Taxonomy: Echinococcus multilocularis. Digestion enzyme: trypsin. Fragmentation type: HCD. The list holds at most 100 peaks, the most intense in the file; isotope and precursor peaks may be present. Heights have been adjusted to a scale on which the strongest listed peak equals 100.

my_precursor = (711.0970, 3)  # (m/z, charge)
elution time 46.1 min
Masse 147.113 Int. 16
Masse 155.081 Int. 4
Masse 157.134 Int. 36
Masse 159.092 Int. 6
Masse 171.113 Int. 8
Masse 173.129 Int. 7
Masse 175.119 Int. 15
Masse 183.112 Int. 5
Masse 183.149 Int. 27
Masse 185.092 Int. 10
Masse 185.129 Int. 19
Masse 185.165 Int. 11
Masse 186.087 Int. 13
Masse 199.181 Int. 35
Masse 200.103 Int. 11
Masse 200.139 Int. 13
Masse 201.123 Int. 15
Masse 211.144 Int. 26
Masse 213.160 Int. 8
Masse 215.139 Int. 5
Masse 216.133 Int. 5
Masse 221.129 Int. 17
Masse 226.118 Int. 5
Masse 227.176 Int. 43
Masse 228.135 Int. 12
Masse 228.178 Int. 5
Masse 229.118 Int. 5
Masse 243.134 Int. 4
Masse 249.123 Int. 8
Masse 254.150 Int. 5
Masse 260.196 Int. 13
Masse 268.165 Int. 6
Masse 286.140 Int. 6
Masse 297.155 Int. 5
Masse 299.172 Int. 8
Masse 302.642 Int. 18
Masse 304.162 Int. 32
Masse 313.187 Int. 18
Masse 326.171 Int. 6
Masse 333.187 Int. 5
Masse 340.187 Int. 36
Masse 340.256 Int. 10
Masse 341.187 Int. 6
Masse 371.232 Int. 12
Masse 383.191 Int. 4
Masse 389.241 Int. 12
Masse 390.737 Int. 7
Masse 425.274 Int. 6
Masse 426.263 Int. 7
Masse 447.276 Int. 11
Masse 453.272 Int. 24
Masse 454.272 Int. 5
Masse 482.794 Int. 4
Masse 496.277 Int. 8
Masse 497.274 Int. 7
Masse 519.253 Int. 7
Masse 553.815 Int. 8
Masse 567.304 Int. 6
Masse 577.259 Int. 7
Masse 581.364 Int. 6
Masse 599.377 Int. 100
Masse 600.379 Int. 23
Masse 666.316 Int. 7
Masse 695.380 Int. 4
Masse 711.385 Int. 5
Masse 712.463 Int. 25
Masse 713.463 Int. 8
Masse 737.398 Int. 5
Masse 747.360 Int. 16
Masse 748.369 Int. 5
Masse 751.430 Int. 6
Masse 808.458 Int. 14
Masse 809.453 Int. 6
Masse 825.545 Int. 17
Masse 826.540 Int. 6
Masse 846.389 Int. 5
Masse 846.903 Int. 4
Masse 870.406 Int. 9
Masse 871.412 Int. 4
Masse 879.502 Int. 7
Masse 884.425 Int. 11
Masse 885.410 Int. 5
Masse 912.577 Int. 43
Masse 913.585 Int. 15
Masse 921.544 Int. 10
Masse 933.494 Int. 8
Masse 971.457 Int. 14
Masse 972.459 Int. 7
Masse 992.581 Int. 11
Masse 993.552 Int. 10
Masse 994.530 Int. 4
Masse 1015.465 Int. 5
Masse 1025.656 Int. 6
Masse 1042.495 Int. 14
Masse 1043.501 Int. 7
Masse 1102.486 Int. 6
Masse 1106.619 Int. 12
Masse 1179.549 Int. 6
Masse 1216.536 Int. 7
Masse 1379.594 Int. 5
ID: LPSKPLDGIANLSLIPIELK - 0.99
Mods: none
Calculated monoisotopic mass: 2130.2664 Da
Precursor mass error: +1.3 ppm
Cleavages seen: 12 of 19
Residues the ladder does not order: L1-P2, S3-D7, P16-I17
Ions assigned: y1 147.113, a2 183.149, b2 211.144, y2 260.196, int LDG 286.140, int IAN 299.172, int PSK 313.187, int PLD 326.171, int PIE 340.187, int PIE isotope 341.187, y3-H2O 371.232, int PLDG 383.191, y3 389.241, int IPIE 453.272, int IPIE isotope 454.272, int PLDGI 496.277, b11++ 553.815, y5-H2O 581.364, y5 599.377, y5 isotope 600.379, b7 751.430, b8 808.458, y7 825.545, y8 912.577, y8 isotope 913.585, b9 921.544, b10 992.581, y9 1025.656, b11 1106.619
Another precursor seems to contribute: LLLVAQLYNSMHGLGTDER (3+), giving y1 175.119, b2 227.176, y2 304.162, y5 577.259, y7 747.360, y8 884.425, y9 1015.465, y11 1216.536, y12 1379.594